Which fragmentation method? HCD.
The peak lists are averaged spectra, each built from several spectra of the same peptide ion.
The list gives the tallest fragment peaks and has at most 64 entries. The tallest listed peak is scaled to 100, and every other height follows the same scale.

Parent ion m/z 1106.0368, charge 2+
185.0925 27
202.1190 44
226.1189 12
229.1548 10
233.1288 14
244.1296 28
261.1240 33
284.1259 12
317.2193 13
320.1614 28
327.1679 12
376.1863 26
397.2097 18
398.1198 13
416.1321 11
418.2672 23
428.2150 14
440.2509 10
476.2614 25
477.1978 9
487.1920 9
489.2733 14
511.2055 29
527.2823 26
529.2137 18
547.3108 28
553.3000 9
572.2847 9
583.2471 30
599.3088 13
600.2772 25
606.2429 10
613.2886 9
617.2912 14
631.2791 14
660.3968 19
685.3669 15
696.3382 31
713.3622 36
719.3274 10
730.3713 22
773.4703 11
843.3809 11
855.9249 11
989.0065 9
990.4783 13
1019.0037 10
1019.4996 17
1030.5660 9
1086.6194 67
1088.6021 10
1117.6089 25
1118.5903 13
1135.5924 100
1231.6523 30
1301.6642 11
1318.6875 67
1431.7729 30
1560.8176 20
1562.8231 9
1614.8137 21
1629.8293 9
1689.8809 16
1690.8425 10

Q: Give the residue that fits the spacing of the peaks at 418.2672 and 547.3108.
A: That is a gap of 129.0436, so it matches glutamate (E) (residue mass 129.0426).

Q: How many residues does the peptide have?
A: The peptide has 20 residues.

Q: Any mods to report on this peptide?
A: Yep: dioxidation on E6.

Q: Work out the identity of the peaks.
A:
317.2193 y3
327.1679 b4
418.2672 y4
547.3108 y5
660.3968 y6
773.4703 y7
1117.6089 y10
1231.6523 y11
1301.6642 y12-NH3
1318.6875 y12
1431.7729 y13
1560.8176 y14

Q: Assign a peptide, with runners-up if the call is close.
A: AAPSYE[Dioxidation]ELSNSQELLETGIK
Probability: 99%
Other possibilities: none

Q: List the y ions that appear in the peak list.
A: y3, y4, y5, y6, y7, y10, y11, y12, y13 and y14.

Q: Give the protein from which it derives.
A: ATP synthase subunit beta (atpD, P0ABB4), residues 113 to 132.

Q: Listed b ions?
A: b4.